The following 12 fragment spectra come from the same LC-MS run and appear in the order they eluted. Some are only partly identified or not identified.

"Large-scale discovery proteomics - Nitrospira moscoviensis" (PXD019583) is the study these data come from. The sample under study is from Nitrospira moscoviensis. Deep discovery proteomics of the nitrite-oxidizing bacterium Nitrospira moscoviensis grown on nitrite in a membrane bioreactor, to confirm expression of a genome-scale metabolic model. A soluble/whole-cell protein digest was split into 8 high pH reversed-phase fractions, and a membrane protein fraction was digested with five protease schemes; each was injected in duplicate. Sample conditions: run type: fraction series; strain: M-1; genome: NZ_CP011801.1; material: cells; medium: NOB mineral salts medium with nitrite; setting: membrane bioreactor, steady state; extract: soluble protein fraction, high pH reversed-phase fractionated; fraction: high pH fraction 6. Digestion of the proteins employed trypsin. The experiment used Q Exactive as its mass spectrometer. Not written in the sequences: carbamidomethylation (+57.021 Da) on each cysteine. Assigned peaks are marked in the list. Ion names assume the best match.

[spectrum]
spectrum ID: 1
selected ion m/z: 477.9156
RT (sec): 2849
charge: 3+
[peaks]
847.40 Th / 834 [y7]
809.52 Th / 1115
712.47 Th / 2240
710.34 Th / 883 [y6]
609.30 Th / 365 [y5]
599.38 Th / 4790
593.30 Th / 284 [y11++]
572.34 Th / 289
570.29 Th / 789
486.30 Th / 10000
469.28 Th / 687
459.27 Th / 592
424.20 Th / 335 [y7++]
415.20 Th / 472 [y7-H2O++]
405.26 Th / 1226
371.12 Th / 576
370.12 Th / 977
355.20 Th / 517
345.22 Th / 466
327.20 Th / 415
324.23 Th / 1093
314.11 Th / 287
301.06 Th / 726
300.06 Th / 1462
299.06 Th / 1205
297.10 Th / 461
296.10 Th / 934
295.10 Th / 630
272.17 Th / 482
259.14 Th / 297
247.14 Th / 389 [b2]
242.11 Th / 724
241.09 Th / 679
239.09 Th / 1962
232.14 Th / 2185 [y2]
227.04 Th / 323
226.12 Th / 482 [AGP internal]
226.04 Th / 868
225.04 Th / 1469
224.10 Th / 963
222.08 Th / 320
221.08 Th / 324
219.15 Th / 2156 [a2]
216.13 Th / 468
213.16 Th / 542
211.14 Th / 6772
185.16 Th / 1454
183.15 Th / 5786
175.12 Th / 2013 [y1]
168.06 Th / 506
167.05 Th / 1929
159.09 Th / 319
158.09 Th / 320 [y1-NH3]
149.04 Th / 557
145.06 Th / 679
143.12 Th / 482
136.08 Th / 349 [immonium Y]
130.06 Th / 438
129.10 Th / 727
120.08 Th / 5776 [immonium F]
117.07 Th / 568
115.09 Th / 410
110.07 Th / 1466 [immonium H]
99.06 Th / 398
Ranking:
  FVAGPIHTYVDGR (very high, 99%)
Modified residues: none | Chemical formula: C66H98N18O18 | Calculated monoisotopic mass: 1430.7306 Da | Bond coverage: 6 of 12

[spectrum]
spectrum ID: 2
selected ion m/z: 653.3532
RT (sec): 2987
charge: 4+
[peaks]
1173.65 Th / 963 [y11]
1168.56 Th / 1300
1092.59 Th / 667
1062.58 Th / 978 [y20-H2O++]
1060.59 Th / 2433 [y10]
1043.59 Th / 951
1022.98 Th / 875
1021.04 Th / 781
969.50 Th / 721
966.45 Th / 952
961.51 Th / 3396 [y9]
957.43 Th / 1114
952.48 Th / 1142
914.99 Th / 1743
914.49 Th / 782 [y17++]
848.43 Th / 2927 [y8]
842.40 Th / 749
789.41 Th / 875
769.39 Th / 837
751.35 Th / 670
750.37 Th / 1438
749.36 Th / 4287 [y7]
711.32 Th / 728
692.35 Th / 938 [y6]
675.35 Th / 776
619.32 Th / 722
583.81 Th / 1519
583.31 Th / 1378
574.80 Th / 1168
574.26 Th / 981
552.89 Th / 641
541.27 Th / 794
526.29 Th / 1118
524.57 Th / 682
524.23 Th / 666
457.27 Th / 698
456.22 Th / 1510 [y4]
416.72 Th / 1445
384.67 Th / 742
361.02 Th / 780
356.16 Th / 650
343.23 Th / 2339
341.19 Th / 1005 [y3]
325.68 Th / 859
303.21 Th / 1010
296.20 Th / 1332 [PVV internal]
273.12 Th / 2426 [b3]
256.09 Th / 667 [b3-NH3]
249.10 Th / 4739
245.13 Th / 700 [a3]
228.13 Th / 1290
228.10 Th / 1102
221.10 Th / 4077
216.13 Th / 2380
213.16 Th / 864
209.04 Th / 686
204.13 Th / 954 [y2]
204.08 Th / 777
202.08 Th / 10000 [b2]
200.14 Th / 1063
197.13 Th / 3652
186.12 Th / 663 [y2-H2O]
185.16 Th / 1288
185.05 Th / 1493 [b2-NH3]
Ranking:
  SNAPVVSKPSENLNIVIVGHVDHGK (very high, 99%)
Modified residues: none | Chemical formula: C114H188N34O36 | Calculated monoisotopic mass: 2609.3925 Da | Bond coverage: 12 of 24

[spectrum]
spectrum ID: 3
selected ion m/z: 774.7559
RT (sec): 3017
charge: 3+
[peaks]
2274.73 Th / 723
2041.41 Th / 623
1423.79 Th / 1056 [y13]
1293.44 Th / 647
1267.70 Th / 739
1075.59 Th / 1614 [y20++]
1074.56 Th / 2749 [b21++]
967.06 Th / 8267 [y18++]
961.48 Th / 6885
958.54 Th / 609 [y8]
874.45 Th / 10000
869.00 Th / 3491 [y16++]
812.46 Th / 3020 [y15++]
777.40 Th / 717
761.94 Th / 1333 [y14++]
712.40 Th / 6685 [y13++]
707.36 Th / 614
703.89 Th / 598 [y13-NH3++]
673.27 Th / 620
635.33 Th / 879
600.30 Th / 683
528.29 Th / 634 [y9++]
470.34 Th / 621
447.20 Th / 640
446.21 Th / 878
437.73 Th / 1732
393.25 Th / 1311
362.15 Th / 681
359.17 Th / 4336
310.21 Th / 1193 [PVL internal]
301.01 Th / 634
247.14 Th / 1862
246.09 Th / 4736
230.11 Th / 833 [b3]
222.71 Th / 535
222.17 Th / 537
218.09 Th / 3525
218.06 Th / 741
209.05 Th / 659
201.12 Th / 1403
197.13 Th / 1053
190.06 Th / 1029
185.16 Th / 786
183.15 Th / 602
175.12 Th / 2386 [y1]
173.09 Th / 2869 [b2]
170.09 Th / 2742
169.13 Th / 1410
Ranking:
  TAGCPVLTVPLSAPVESRPSKR (high, 90%)
Modified residues: only the fixed ones | Chemical formula: C100H172N30O31S | Calculated monoisotopic mass: 2321.2526 Da | Bond coverage: 10 of 21

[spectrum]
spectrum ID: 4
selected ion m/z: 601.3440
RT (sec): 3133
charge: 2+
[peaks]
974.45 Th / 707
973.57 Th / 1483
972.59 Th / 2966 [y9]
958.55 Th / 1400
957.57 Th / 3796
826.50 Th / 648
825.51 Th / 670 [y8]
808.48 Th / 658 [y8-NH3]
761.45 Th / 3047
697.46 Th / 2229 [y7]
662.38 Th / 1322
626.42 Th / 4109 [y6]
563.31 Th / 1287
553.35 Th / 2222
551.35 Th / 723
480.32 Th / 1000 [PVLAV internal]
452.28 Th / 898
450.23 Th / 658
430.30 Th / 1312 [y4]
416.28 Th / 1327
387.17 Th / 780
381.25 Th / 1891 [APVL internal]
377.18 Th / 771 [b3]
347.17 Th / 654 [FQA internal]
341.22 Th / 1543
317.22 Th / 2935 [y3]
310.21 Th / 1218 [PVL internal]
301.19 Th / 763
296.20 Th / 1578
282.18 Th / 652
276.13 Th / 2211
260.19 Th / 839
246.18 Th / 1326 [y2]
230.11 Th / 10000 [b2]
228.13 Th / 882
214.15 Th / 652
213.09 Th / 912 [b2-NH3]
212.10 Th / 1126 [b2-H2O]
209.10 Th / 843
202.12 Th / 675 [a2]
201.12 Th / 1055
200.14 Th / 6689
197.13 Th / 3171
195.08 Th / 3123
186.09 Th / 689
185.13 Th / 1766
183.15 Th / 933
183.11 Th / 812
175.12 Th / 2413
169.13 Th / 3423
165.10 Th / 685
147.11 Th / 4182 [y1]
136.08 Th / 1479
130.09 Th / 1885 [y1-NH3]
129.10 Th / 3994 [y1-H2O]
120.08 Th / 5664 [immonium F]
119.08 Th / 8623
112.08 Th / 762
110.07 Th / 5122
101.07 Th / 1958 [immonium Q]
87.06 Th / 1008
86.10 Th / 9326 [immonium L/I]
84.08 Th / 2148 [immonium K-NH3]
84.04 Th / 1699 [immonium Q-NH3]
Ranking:
  TQFQAPVLAVK (high, 90%)
Modified residues: none | Chemical formula: C56H92N14O15 | Calculated monoisotopic mass: 1200.6867 Da | Bond coverage: 8 of 10

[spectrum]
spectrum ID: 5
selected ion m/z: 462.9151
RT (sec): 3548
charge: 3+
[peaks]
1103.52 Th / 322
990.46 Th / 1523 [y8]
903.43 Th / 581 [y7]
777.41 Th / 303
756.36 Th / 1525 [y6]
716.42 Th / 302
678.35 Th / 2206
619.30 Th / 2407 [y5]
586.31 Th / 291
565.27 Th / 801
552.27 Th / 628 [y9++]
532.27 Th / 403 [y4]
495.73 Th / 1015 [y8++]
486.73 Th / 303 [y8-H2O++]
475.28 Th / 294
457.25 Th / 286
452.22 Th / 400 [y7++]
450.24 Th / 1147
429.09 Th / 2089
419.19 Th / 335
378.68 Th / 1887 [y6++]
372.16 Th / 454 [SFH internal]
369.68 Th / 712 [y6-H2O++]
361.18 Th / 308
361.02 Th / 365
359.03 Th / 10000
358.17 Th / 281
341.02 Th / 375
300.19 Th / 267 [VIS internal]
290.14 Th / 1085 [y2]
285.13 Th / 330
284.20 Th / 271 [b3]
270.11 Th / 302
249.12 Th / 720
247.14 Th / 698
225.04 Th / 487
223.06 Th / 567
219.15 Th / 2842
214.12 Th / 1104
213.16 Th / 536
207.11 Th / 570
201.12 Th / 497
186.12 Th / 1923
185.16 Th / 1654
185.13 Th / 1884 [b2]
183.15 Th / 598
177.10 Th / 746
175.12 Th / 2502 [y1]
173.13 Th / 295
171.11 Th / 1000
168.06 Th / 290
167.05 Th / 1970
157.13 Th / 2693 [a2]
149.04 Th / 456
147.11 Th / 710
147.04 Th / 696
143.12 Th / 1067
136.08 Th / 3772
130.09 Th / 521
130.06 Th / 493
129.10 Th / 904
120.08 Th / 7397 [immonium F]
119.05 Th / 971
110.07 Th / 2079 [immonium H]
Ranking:
  LAVISFHSLEDR (very high, 99%)
Modified residues: none | Chemical formula: C62H99N17O19 | Calculated monoisotopic mass: 1385.7303 Da | Bond coverage: 9 of 11

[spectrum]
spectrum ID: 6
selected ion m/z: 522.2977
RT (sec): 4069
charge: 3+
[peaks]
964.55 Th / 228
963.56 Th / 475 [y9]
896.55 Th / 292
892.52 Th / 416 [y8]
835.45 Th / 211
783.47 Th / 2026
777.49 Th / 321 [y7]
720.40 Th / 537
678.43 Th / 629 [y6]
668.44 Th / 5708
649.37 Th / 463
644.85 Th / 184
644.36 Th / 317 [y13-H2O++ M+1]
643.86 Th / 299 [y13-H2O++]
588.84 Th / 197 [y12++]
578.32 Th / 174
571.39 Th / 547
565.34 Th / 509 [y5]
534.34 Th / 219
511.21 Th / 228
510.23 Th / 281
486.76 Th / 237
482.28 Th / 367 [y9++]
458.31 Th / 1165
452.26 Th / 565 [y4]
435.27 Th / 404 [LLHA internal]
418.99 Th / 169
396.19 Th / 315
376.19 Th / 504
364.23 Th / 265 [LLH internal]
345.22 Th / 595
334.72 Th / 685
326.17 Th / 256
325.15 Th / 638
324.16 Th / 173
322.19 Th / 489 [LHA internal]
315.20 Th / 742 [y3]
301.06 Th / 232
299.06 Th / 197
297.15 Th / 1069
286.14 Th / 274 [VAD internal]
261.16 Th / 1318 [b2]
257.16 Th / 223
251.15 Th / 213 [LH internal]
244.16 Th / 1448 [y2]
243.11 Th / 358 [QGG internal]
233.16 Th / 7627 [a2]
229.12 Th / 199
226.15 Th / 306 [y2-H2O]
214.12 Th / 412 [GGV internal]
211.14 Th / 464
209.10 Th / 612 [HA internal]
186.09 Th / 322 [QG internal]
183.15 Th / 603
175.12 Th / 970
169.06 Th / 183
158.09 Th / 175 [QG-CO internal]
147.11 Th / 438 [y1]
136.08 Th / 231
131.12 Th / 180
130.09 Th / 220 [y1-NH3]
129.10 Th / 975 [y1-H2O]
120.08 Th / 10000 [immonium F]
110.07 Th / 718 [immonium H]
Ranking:
  FIQGGVADVLLHAPK (very high, 99%)
Modified residues: none | Chemical formula: C73H117N19O19 | Calculated monoisotopic mass: 1563.8773 Da | Bond coverage: 11 of 14
Looks chimeric with: FLDPIIAVR (2+, m/z 522.31): y1 = 175.12 | y3 = 345.22 | b3 = 376.19 | y4 = 458.31 | y5 = 571.39 | y6 = 668.44 | y7 = 783.47 | y8 = 896.55

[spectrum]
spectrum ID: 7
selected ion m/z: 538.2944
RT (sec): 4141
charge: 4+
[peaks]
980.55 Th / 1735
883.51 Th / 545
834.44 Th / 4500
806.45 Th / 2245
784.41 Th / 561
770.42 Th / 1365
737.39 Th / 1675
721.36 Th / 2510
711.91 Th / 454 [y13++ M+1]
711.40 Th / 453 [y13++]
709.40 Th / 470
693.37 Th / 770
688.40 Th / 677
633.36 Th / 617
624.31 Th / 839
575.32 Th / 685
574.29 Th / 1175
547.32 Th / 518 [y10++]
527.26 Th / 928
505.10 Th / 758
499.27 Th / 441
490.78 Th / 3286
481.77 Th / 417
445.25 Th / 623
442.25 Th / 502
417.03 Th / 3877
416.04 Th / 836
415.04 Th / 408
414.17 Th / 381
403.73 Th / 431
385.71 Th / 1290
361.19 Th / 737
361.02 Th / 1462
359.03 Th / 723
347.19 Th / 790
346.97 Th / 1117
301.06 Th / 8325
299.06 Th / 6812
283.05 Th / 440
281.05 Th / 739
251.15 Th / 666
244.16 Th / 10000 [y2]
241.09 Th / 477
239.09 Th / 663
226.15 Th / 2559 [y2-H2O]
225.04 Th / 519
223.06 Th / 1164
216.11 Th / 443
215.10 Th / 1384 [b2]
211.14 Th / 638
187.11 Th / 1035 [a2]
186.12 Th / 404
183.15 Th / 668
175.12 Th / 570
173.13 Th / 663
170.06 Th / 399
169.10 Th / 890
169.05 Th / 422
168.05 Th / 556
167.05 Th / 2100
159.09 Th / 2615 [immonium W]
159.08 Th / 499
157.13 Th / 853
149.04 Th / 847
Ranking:
  VDAGWTVTNIHLDVTGKVPK (low, 55%)
  VDAGWTVTNILHDVTGKVPK (very low, 5%)

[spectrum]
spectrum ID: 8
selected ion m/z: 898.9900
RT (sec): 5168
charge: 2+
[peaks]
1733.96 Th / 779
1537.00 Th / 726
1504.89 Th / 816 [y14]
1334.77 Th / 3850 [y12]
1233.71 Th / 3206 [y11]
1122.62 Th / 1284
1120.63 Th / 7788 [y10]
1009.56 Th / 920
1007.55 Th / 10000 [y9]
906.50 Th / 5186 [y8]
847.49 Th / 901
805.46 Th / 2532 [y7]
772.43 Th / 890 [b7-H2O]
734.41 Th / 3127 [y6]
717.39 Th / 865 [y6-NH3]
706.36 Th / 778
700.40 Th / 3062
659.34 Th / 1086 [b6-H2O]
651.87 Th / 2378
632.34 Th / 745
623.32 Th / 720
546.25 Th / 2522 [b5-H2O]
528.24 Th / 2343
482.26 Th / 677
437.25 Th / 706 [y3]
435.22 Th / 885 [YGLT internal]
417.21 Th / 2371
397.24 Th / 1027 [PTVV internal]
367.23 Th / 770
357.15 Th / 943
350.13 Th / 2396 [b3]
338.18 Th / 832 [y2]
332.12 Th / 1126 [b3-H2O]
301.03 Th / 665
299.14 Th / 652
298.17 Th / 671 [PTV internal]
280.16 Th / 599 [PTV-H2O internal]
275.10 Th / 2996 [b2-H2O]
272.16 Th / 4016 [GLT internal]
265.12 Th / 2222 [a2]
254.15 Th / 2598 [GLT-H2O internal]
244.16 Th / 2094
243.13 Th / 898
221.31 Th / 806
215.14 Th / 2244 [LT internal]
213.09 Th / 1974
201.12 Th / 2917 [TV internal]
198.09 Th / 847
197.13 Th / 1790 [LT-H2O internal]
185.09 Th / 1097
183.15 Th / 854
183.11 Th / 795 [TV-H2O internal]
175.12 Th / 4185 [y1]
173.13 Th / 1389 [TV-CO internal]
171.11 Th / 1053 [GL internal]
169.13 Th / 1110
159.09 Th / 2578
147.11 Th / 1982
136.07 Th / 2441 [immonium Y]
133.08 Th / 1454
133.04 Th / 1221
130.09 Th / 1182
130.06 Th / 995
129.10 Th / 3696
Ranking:
  EYGLTLITTAPTVVYR (very high, 99%)
Modified residues: none | Chemical formula: C83H133N19O25 | Calculated monoisotopic mass: 1795.9720 Da | Bond coverage: 12 of 15

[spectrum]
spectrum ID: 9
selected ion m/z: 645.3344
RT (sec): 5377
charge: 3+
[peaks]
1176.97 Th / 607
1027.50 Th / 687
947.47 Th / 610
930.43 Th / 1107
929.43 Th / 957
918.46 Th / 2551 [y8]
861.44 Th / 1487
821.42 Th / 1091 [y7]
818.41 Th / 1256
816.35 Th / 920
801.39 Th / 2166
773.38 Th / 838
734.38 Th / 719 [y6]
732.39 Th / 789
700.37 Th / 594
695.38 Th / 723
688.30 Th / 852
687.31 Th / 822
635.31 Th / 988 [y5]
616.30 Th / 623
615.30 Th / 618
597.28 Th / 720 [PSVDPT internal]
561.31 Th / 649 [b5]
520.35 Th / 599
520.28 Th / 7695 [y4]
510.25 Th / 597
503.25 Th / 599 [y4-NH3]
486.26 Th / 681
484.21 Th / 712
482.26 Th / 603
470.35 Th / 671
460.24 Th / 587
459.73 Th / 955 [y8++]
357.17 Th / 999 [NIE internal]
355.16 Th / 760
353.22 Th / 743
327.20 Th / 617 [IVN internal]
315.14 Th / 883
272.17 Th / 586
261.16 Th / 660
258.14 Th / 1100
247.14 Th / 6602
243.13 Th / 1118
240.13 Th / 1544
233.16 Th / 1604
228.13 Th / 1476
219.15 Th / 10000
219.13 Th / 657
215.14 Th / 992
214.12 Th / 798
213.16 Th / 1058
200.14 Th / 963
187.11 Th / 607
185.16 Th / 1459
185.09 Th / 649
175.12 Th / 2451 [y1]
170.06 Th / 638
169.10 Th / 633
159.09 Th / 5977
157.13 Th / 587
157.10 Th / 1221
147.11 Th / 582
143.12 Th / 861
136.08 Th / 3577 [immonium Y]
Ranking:
  YGLNIEIVNPSVDPTFR (high, 90%)
Modified residues: none | Chemical formula: C88H136N22O27 | Calculated monoisotopic mass: 1932.9945 Da | Bond coverage: 7 of 16

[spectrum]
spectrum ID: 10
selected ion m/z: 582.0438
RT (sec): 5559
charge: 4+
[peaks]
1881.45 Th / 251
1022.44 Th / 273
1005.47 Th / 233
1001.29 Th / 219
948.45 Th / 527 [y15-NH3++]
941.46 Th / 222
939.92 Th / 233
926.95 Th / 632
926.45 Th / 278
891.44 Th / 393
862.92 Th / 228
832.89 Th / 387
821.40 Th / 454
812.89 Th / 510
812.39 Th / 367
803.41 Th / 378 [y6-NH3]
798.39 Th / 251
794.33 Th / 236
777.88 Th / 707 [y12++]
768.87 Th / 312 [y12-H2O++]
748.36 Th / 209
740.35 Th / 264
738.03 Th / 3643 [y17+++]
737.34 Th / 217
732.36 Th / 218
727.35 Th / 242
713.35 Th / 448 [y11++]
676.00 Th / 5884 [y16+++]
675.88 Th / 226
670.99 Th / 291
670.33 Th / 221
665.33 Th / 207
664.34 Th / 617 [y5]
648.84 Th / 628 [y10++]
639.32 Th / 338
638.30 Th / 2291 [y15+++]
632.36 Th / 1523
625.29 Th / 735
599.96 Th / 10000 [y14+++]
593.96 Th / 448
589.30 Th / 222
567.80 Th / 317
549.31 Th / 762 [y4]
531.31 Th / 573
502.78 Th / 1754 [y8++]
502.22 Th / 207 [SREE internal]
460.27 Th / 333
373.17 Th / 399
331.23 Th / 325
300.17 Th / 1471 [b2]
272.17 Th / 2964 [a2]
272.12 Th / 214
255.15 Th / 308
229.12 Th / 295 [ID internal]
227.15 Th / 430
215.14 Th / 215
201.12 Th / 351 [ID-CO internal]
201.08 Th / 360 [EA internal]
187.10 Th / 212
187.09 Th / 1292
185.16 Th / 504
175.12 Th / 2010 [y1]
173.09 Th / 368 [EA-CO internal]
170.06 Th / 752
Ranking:
  LWIDSREEYEAIRDFVQR (very high, 99%)
Modified residues: none | Chemical formula: C104H157N29O32 | Calculated monoisotopic mass: 2324.1549 Da | Bond coverage: 11 of 17

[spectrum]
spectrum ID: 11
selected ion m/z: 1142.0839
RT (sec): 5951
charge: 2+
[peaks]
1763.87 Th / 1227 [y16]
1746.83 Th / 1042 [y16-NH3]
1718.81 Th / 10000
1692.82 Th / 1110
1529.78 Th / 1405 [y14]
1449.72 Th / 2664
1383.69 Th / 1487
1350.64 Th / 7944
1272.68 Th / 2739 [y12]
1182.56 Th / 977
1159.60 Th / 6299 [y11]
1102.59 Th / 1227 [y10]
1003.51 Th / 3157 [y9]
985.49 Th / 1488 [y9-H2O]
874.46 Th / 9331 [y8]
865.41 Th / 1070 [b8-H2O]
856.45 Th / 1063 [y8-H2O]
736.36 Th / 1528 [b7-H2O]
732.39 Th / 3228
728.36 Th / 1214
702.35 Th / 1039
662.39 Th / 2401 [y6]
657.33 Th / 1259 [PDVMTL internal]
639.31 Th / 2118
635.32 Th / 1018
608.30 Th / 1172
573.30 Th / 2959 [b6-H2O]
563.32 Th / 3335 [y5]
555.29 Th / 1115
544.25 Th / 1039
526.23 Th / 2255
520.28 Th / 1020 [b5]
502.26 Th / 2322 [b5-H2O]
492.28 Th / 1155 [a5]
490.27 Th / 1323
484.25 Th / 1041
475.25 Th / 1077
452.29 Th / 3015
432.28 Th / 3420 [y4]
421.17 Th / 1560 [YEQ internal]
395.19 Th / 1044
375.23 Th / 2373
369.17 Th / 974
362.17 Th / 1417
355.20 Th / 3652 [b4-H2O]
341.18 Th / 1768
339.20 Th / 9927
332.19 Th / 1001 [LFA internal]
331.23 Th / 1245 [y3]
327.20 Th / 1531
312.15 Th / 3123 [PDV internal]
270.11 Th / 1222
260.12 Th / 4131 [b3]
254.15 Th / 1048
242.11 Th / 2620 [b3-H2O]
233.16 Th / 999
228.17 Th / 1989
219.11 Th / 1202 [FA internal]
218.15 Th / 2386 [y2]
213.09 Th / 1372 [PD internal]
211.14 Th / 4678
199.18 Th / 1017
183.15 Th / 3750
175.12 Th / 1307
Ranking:
  TGTLFAYEQLGVEPDVMTLAK (high, 90%)
Modified residues: none | Chemical formula: C103H163N23O33S | Calculated monoisotopic mass: 2282.1504 Da | Bond coverage: 13 of 20

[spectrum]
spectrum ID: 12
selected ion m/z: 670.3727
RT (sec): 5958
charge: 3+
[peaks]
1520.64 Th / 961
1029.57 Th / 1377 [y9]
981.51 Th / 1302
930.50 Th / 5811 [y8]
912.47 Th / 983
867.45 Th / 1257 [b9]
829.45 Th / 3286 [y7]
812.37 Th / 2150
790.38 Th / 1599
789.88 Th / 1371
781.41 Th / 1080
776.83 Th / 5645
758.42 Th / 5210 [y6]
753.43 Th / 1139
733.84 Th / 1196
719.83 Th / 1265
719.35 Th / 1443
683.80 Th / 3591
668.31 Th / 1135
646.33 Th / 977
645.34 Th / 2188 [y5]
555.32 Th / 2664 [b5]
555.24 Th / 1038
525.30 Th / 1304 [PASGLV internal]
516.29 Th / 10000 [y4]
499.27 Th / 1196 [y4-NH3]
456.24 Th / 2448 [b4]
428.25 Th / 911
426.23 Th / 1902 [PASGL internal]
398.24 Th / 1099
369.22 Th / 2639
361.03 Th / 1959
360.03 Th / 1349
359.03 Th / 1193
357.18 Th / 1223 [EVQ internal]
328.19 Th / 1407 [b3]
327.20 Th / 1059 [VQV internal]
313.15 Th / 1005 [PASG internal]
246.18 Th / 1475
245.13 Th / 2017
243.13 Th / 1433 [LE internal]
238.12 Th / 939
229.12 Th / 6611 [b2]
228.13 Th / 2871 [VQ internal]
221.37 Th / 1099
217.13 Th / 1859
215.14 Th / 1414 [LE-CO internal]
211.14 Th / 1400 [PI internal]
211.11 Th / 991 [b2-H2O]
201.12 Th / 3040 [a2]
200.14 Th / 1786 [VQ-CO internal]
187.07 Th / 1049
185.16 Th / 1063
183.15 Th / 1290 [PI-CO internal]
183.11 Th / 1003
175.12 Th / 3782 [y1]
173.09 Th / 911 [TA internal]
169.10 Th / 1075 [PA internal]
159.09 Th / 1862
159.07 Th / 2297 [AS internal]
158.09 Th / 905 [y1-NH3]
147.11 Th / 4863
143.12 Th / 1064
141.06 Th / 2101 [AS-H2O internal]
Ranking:
  VEVQVPASGLVTALEPIMR (very high, 99%)
Modified residues: none | Chemical formula: C89H153N23O27S | Calculated monoisotopic mass: 2008.1027 Da | Bond coverage: 12 of 18